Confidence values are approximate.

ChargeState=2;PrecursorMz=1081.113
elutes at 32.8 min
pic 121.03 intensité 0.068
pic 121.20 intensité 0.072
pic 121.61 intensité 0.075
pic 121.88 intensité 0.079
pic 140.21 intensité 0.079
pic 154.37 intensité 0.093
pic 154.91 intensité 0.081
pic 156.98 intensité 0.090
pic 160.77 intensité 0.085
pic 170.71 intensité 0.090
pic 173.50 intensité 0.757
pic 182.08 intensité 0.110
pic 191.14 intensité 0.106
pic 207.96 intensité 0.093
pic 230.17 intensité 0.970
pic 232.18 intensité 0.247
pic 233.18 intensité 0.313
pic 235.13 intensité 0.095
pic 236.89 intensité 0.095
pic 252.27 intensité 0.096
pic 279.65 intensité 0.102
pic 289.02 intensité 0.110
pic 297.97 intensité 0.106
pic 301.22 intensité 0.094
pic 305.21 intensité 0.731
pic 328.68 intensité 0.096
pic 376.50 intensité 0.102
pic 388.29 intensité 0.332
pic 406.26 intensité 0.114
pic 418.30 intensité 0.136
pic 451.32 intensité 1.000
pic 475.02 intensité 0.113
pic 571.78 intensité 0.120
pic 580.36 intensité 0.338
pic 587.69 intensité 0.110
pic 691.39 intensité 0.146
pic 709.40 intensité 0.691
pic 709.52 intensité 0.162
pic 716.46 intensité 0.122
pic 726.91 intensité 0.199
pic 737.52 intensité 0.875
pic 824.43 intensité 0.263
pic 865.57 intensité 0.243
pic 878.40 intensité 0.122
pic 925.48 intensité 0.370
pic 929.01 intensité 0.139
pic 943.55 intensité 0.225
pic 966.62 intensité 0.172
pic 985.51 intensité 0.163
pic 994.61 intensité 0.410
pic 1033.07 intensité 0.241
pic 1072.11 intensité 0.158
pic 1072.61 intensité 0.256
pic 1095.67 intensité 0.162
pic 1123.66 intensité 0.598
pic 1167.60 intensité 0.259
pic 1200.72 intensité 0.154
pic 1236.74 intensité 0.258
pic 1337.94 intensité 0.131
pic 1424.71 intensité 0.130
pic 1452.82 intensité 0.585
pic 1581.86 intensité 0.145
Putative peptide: (+304.21)-K(+304.21)QEELTDEEK(+304.21)
Conf.: confident, 99%
Calculated mass: 2160.2096 Da; Intensity explained: 56%; Bonds covered: 9 of 9; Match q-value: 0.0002; From protein: Rabphilin-3A (Rph3a, P47709); Protein positions: 42-51; Observed mass: 2160.211 Da; Residues whose order the peaks leave open: none
Matched peaks: {"cleaved tag": 305.21, "y1": 451.32, "y2": 580.36, "y3-18": 691.39, "y3": 709.40, "a1": 709.52, "b7^2": 726.91, "b1": 737.52, "y4": 824.43, "b2": 865.57, "y5": 925.48, "a3": 966.62, "b3": 994.61, "p-18^2": 1072.11, "p-17^2": 1072.61, "a4": 1095.67, "b4": 1123.66, "y7": 1167.60, "b5": 1236.74, "y9": 1424.71, "b7": 1452.82, "b8": 1581.86}

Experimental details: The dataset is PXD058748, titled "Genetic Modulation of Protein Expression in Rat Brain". The biological material was derived from Rattus norvegicus. Sample conditions: material: whole brain. Enzyme used for proteolysis: trypsin. Instrument and fragmentation method: Orbitrap Fusion, HCD.